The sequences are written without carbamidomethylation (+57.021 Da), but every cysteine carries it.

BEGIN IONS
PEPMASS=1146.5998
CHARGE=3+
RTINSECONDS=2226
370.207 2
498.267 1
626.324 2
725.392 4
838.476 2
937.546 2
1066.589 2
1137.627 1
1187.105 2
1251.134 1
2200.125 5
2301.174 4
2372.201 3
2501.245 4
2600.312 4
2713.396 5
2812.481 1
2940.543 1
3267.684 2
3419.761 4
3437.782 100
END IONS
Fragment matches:
m/z 370.207: b4
m/z 498.267: b5
m/z 626.324: b6
m/z 725.392: b7
m/z 838.476: b8
m/z 937.546: b9
m/z 1066.589: b10
m/z 1137.627: b11
m/z 1251.134: y23²⁺
m/z 2200.125: y20
m/z 2301.174: y21
m/z 2372.201: y22
m/z 2501.245: y23
m/z 2600.312: y24
m/z 2713.396: y25
m/z 2812.481: y26
m/z 2940.543: y27
m/z 3267.684: y30
m/z 3437.782: precursor
Peptide candidates:
  VAQAQQVIVEATPVTASGCVRPVENTNCLVVK - 90%
PTMs: only the fixed ones
Error: -0.9 ppm
Intensity explained: 97%
Bond coverage: 10 of 31
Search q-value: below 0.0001
Species: Caulobacter vibrioides
Order not fixed by the main ion series: V1-A2, Q3-A4, P13-K32

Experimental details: Sample organism: Caulobacter vibrioides NA1000. Experimental condition: strain: NA1000; material: whole cells. Proteins were subjected to digestion with trypsin. The mass spectrometer used for acquisition was timsTOF Pro.